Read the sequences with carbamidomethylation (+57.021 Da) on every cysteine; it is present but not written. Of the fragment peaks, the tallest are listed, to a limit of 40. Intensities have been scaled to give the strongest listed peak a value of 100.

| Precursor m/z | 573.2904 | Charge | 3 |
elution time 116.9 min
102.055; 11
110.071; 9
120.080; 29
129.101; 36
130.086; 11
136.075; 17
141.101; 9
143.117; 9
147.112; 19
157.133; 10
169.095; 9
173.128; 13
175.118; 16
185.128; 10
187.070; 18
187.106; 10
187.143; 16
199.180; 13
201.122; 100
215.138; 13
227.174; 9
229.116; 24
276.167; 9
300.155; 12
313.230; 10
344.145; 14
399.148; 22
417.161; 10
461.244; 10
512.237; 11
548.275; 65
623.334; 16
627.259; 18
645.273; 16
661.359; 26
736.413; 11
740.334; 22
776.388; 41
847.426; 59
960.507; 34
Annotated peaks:
102.055 immonium E
157.133 internal IA-CO
175.118 y1
185.128 internal IA
187.070 internal DA
187.143 internal TI-CO
199.180 internal II-CO
201.122 a2
215.138 internal TI
227.174 internal II
229.116 b2
276.167 y2
300.155 internal IDA
344.145 b3
417.161 internal DAET
461.244 y4
548.275 y5
627.259 b6-H2O
645.273 b6
661.359 y6
740.334 b7-H2O
776.388 y7
847.426 y8
960.507 y9
Likeliest peptide: DIDAETIIADISNATR
Chance of being right: 0.99
Mods: none; Monoisotopic mass: 1716.8530 Da; Precursor error: -2.1 ppm; Explained intensity: 71%; Bond coverage: 11 of 15; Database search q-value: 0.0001; Precursor neutral mass: 1716.849 Da; Residues whose order the peaks leave open: D1-I2, A4-T6, N13-A14

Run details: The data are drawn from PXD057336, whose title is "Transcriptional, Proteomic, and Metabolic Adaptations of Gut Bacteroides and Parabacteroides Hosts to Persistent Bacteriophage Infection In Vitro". Digestion enzyme: trypsin. Instrument: Orbitrap Exploris 480, HCD.